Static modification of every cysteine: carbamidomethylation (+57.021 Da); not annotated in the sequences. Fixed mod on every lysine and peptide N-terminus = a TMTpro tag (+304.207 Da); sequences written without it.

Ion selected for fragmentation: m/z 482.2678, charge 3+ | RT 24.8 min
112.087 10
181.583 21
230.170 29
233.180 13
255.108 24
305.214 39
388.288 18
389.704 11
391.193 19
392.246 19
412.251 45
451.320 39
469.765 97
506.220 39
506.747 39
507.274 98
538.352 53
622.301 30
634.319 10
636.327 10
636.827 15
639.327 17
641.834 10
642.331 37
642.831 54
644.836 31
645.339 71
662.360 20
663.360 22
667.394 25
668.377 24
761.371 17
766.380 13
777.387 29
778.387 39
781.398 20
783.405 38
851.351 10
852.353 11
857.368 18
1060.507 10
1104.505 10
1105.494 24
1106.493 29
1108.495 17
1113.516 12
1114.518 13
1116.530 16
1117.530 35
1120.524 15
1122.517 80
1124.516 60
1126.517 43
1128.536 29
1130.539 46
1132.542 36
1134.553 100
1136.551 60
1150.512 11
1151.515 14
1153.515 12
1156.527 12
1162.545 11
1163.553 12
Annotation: R-NH3 immonium at 112.09, whole tag at 305.21, b4++ at 389.70, b1 at 392.25, y4++ at 412.25, y1 at 451.32, y5++ at 469.77, b2 at 507.27, y2 at 538.35, b3 at 622.30, y3 at 667.39, b4-NH3 at 761.37
Suggested sequence: SDDRESK
Certainty: 99%
Also possible: none
Modifications: only the fixed ones; Chemical formula: C47[13C]14H103N13[15N]4O22; Calculated mass: 1443.7815 Da; Intensity explained: 26%; Source protein: Early transcribed membrane protein 4 (PF3D7_0423700, Q8IFM9); Species: Plasmodium falciparum; Observed mass: 1443.782 Da

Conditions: In terms of species, the sample is from Plasmodium falciparum 3D7. The protease used was trypsin. Note that the data were acquired on Orbitrap Eclipse with HCD fragmentation.